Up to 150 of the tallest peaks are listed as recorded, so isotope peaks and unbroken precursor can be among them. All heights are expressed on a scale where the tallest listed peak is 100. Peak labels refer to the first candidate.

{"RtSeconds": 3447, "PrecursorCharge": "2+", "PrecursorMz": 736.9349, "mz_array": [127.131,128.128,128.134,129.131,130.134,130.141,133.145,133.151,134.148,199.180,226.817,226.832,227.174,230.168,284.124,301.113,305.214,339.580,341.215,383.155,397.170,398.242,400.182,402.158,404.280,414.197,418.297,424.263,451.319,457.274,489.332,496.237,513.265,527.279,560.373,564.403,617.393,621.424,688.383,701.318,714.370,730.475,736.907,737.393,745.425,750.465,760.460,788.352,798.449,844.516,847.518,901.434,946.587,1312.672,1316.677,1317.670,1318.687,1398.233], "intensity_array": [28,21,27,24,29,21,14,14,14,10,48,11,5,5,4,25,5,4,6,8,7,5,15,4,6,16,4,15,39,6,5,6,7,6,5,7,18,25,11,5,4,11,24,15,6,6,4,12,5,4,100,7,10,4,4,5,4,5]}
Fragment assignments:
ion	m/z
y1+ +K(+304.21)	451.32
y2+ +L	564.40
y3+ +G	621.42
y4+ +E	750.47
y5+ +P	847.52
y5++	424.26
y6+ +V	946.59
b2+ +II	227.17
b3+ +N	341.22
b4+ +G	398.24
b5+ +E	527.28
a2+	199.18
internal PEG	284.12
internal NGE	301.11
internal NGEV	400.18
internal INGE	414.20
whole tag	305.21
tag reporter	127.13
tag reporter	128.13
tag reporter	128.13
tag reporter	129.13
tag reporter	130.13
tag reporter	130.14
tag reporter	133.15
tag reporter	133.15
tag reporter	134.15
Leading candidate: IINGEVPEGLK(+304.21)
Match confidence: 99%
Modified residues: a TMTpro tag on K11; Chemical formula: C60[13C]7H114N14[15N]2O20; Precursor mass error: -1.2 ppm; Intensity explained: 64%; Bonds covered: 9 of 10; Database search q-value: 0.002; Neutral mass: 1471.855 Da; Order taken from the database: none

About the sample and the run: Enzyme used for proteolysis: trypsin. These spectra were measured on Orbitrap Fusion Lumos.